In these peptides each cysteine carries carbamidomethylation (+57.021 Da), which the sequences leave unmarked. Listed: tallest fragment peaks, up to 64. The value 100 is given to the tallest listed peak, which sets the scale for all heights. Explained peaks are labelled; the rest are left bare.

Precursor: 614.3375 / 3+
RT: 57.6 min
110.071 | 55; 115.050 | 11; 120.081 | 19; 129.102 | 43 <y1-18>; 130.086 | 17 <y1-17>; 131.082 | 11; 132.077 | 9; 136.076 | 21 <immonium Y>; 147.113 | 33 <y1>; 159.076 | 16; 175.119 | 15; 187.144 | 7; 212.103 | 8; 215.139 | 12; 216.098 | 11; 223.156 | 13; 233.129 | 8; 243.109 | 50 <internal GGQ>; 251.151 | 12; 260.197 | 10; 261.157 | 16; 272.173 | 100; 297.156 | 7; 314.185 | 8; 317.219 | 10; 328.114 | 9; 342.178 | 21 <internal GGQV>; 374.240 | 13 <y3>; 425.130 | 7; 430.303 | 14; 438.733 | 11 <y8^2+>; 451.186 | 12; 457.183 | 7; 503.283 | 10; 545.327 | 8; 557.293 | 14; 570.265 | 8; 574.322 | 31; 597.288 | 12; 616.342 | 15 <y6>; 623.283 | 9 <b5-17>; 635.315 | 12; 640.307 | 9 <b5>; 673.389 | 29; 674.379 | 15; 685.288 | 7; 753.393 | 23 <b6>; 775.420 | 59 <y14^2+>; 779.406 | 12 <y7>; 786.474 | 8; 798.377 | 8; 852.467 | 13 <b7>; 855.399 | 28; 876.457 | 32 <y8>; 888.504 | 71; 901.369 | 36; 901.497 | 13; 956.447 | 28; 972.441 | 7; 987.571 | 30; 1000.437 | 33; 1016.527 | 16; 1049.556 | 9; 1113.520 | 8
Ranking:
1. KYYANIVLPYGGQVQK (99%)
Elemental formula: C87H133N21O23 | Theoretical neutral mass: 1839.9883 Da | Error: +1.3 ppm | Backbone bonds with an ion: 9 of 15 | Protein's organism: Dehalobacter restrictus | Measured neutral mass: 1839.991 Da | Order not shown by the fragments: K1-Y2, Y3-N5, G11-Q13, V14-Q15
Probably mixed in: NPDDLVAELNK, 2+, precursor 614.31. Ions: b2 212.103, y2 261.157, y4 503.283, y5 574.322, y6 673.389, y7 786.474, y8 901.497, y9 1016.527

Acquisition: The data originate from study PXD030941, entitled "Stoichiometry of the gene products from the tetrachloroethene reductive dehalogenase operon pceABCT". The sample originates from Dehalobacter restrictus. Peptides were generated by digestion with trypsin. Instrument used: Orbitrap Exploris 480. Fragmentation used: HCD.